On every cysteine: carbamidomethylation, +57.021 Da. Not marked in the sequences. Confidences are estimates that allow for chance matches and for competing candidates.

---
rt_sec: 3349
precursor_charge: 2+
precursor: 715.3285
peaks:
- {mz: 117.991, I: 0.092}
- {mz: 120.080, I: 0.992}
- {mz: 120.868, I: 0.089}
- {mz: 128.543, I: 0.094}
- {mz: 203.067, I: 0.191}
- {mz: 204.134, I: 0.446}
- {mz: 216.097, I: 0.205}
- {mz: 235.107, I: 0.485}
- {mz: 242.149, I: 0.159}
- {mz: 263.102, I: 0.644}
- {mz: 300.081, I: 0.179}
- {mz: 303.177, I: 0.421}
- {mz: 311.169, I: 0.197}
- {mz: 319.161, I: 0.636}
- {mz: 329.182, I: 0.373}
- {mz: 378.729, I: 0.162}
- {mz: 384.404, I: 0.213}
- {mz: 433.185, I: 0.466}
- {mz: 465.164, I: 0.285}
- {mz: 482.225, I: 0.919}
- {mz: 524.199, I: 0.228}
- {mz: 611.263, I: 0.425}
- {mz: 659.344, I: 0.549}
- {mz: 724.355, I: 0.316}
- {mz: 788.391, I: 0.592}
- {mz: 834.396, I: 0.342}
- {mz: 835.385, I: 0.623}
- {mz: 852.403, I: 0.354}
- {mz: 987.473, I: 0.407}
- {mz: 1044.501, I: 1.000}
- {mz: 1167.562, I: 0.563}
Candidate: FDSDIQLEYN(+0.98)GK, probability 99%
Molecular formula: C63H92N14O24
Calculated monoisotopic mass: 1428.6409 Da
Error: +1.1 ppm
Backbone bonds with an ion: 8 of 11
Order taken from the database: F1-D2, S3-D4, G11-K12
Fragment ions: [(204.134, "y2 +GK"), (319.161, "y3 +N(+0.98)"), (482.225, "y4 +Y"), (611.263, "y5 +E"), (724.355, "y6 +L"), (852.403, "y7 +Q"), (1167.562, "y10 +SDI"), (263.102, "b2 +FD"), (465.164, "b4 +SD"), (834.396, "y7-H2O"), (835.385, "y7-NH3"), (235.107, "a2"), (203.067, "internal DS"), (242.149, "internal IQ"), (120.080, "imm. F")]

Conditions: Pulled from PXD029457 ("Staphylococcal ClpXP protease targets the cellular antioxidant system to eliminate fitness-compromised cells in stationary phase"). The specimen is from Staphylococcus aureus. Protease for the digest: trypsin. The mass spectrometer was Orbitrap Fusion Lumos.